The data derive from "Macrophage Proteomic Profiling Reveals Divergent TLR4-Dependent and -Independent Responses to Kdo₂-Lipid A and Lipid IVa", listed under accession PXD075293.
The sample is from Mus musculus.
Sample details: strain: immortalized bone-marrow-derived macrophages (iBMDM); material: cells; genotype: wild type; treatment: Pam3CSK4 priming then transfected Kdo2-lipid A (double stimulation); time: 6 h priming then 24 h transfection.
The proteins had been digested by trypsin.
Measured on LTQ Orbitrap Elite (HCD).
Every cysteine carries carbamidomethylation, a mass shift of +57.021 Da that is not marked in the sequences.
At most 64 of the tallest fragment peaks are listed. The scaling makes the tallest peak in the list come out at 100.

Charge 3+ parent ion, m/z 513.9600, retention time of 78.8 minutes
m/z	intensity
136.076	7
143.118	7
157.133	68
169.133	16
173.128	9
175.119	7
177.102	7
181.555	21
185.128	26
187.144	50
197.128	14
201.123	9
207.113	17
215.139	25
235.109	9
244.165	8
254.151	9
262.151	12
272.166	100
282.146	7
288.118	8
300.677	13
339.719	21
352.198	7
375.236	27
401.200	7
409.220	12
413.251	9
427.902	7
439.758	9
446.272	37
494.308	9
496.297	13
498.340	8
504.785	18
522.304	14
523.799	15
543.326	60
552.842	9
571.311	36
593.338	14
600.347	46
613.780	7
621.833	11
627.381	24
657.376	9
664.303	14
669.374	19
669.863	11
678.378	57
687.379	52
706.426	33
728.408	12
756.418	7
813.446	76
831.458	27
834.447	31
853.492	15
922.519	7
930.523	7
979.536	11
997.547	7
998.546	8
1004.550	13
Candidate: AILTHGIFSGPAISR, secure
PTMs: none | Chemical formula: C70H114N20O19 | Precursor mass error: +0.8 ppm | Intensity explained: 68% | Specificity: one end was not made by the enzyme | Order not fixed by the main ion series: A1-I2
Identified fragments:
175.119  y1
262.151  y2
375.236  y3
446.272  y4
543.326  y5
272.166  y5(2+)
600.347  y6
300.677  y6(2+)
687.379  y7
834.447  y8
1004.550  y10
571.311  y11(2+)
621.833  y12(2+)
678.378  y13(2+)
185.128  b2
593.338  b6
706.426  b7
853.492  b8
997.547  b10
669.374  y7-H2O
669.863  y13-NH3(2+)
922.519  b9-H2O
979.536  b10-H2O
157.133  a2
173.128  internal IS-CO
187.144  internal LT-CO
197.128  internal LT-H2O
201.123  internal IS
207.113  internal FS-CO
215.139  internal LT
235.109  internal FS
352.198  internal LTH
409.220  internal LTHG
998.546  b10+i